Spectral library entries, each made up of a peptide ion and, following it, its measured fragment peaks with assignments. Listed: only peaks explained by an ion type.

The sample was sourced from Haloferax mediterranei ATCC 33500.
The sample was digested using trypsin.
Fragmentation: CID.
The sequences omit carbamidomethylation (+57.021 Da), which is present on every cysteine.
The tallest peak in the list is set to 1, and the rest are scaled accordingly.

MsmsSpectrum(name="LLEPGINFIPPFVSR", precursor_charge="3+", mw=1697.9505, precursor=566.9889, mass=np.array([86.096,702.393,351.699,120.080,884.478,87.055,70.064,199.178,227.175,605.340,737.423,356.213,642.357,382.205,303.171,997.587,361.224,623.368,672.375,102.053,268.166,508.286,262.155,867.447,685.363,736.890]), intensity=np.array([1.000,0.668,0.504,0.269,0.229,0.205,0.176,0.166,0.163,0.155,0.087,0.085,0.078,0.070,0.054,0.048,0.039,0.039,0.035,0.028,0.024,0.024,0.023,0.023,0.020,0.017]), ion=["Imm-L/I","y6","y6^2+","Imm-F","b8","Imm-N","Imm-P","a2","b2","y5","b7","b3","PGINFI internal","PGIN internal","y5^2+","b9","y3","b6","y12^2+","Imm-E","PGI internal","y4","y2","b8-17","y6-17","y13^2+"])
Probability correct: 0.99